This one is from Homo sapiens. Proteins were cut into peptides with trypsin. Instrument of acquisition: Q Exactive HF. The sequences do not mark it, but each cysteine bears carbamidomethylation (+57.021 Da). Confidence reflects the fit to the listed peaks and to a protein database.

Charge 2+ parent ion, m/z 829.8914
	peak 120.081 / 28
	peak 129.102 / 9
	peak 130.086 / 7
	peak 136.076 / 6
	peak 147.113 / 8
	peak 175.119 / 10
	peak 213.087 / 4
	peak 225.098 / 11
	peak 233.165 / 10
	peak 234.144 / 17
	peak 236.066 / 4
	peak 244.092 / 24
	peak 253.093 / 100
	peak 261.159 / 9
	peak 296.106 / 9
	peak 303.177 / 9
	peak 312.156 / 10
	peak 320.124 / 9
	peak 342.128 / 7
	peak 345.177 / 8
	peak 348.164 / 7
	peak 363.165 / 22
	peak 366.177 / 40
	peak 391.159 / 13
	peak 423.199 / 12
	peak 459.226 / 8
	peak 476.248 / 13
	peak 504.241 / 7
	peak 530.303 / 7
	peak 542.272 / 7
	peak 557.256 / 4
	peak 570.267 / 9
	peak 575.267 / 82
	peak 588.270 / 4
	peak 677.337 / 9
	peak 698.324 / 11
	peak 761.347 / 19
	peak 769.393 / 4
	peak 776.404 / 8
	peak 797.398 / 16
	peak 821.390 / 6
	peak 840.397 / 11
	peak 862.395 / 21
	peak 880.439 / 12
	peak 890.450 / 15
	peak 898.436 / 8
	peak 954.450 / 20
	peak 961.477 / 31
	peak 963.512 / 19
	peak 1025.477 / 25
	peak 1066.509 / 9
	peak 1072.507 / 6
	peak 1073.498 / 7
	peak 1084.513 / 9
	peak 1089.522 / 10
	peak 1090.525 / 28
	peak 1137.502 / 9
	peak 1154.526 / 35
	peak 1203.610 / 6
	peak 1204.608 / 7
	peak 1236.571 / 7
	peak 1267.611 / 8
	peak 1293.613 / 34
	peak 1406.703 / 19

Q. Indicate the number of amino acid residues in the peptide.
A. The peptide has 14 residues.

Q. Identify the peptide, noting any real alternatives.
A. DHLGFQVTWPDESK [very strong]

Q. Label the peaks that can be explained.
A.
120.081	immonium F
129.102	y1-H2O
130.086	y1-NH3
147.113	y1
213.087	PD internal
225.098	a2
234.144	y2
253.093	b2
342.128	PDE internal
345.177	y3-H2O
348.164	b3-H2O
366.177	b3
423.199	b4
476.248	FQVT internal
542.272	a5
557.256	y5-H2O
570.267	b5
575.267	y5
698.324	b6
761.347	y6
797.398	b7
862.395	y7
880.439	b8-H2O
898.436	b8
1066.509	b9-H2O
1084.513	b9
1089.522	y9
1293.613	y11
1406.703	y12

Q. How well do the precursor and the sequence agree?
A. The expected m/z is 829.8941, making the error -3.2 ppm.

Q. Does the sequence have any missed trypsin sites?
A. None were missed.